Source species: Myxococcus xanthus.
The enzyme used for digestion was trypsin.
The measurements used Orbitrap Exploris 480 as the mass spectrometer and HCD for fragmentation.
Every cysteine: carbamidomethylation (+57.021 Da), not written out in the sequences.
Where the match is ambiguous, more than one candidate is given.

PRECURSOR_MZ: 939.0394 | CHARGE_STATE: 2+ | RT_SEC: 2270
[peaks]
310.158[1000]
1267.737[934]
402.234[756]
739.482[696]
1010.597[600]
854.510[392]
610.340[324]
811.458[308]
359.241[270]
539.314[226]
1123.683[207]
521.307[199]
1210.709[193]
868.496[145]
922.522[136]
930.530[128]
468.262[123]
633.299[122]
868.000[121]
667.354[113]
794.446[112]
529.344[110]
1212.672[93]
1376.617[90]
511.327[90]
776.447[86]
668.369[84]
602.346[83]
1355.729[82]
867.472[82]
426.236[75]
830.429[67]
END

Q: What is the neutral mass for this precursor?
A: 1876.064 Da, calculated as (m/z − 1.00728) × 2.

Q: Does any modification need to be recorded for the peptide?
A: Yes, specifically biotinylation on K4.

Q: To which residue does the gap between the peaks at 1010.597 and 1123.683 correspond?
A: The gap is 113.086, which matches leucine or isoleucine (L/I), residue mass 113.084.

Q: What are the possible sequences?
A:
1. AALK(+226.08)GSLGVDPLGILAR [very likely]

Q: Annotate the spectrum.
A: 1267.737 = y13 | 739.482 = y7 | 1010.597 = y10 | 854.510 = y8 | 610.340 = b4 | 811.458 = y14(2+) | 359.241 = y3 | 1123.683 = y11 | 1210.709 = y12 | 868.496 = y15(2+) isotope | 930.530 = prec-NH3(2+) | 468.262 = internal-LK(+226.08) | 868.000 = y15(2+) | 667.354 = b5 | 529.344 = y5 | 867.472 = b7

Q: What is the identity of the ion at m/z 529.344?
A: The peak at m/z 529.344 comes from y5, that is, the last 5 residues (GILAR), charge 1+.

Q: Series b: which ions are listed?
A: b4, b5 and b7.